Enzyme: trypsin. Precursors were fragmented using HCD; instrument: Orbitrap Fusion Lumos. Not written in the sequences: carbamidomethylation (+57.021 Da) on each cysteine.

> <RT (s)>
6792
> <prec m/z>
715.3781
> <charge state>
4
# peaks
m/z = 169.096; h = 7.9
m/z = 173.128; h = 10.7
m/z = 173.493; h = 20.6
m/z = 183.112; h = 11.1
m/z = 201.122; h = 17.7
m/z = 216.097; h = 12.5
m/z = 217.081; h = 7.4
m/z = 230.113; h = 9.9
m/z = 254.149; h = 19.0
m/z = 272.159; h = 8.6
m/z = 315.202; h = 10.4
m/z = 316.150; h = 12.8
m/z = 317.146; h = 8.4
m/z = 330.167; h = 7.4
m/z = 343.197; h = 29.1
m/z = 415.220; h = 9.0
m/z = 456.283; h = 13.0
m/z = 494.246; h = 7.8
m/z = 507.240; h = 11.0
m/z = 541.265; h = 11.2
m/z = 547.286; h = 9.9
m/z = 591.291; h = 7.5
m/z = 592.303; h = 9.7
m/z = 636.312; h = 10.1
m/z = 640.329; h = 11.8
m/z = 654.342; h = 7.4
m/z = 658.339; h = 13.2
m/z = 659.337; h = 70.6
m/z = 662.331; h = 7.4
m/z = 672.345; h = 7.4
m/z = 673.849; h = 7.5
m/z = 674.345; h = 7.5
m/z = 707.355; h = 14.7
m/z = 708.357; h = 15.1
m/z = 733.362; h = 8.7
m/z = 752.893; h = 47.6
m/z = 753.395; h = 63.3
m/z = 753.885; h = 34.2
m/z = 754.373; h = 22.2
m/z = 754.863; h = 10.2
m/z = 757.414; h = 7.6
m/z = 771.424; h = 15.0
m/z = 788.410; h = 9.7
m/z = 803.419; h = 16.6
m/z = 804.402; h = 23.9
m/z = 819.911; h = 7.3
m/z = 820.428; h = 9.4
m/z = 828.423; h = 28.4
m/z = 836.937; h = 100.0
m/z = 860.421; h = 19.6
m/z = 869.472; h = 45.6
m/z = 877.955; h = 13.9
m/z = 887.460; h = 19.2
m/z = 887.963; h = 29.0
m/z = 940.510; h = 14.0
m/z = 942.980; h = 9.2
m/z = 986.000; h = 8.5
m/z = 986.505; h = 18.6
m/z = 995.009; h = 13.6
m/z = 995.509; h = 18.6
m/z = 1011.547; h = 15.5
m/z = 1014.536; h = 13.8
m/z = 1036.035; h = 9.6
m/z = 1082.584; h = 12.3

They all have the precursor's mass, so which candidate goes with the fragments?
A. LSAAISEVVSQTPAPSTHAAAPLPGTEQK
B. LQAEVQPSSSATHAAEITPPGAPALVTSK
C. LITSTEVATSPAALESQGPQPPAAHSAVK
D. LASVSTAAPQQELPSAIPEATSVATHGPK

LSAAISEVVSQTPAPSTHAAAPLPGTEQK, labeled A. b and y ions with a match: 17 for A, 1 for B, 0 for C and 2 for D.

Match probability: 99%
Fragment assignments: 659.337 y6; 330.167 y6++; 869.472 y8; 940.510 y9; 1011.547 y10; 1082.584 y11; 752.893 y15++; 788.410 y16++; 836.937 y17++; 887.460 y18++; 995.009 y20++; 201.122 b2; 272.159 b3; 343.197 b4; 456.283 b5; 771.424 b8; 995.509 b21++; 828.423 y17-NH3++; 942.980 y19-NH3++; 986.000 y20-H2O++; 1036.035 y21-NH3++; 183.112 b2-H2O; 254.149 b3-H2O; 654.342 b7-H2O; 986.505 b21-H2O++; 173.128 a2; 315.202 a4; 169.096 internal PA; 216.097 internal SQ; 217.081 internal SE; 230.113 internal QT; 316.150 internal SEV; 317.146 internal SQT; 415.220 internal SEVV; 591.291 internal PAPSTH; 753.395 y15++ M+1; 887.963 y18++ M+1